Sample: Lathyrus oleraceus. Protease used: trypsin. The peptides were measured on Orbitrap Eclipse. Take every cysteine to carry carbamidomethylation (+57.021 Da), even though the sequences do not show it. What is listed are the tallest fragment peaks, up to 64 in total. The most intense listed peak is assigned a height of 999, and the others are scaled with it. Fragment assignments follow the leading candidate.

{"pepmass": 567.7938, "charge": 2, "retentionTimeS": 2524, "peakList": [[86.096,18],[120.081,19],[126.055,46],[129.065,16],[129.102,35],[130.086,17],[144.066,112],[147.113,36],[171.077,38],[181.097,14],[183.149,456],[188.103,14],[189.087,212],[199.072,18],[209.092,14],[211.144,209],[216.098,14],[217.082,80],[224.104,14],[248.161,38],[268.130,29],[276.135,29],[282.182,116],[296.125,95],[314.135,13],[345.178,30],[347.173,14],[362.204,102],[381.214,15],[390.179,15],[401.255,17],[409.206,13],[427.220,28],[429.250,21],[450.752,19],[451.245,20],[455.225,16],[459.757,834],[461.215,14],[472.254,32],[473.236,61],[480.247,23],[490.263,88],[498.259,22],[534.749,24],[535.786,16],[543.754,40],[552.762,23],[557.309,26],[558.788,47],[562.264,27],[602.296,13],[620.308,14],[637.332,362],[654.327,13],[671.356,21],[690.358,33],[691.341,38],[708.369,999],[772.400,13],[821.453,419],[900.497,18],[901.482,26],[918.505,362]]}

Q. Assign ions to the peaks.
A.
147.11: y1
248.16: y2
362.20: y3
490.26: y4
637.33: y5
708.37: y6
821.45: y7
918.51: y8
459.76: y8++
217.08: b2
314.14: b3
427.22: b4
498.26: b5
129.10: y1-H2O
130.09: y1-NH3
345.18: y3-NH3
472.25: y4-H2O
473.24: y4-NH3
620.31: y5-NH3
690.36: y6-H2O
691.34: y6-NH3
900.50: y8-H2O
901.48: y8-NH3
450.75: y8-H2O++
451.25: y8-NH3++
199.07: b2-H2O
296.13: b3-H2O
409.21: b4-H2O
480.25: b5-H2O
189.09: a2
558.79: precursor-H2O++
183.15: int PL-CO
188.10: int NT-CO
211.14: int PL
216.10: int NT
276.14: int FQ
282.18: int PLA
347.17: int AFQ
390.18: int FQN
429.25: int PLAF
461.22: int AFQN
557.31: int PLAFQ
671.36: int PLAFQN
86.10: L/I immonium
120.08: F immonium

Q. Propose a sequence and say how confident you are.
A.
#1 N[+0.9840]TPLAFQNTK, 99%

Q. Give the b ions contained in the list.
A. b2, b3, b4 and b5.

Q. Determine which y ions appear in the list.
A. y1, y2, y3, y4, y5, y6, y7 and y8.

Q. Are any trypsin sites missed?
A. Count: 0.

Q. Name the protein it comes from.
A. Oxygen-evolving enhancer protein 1, chloroplastic (PSBO, P14226, Pisum sativum), residues 149 to 158; it is shared, with other genes numbering 1.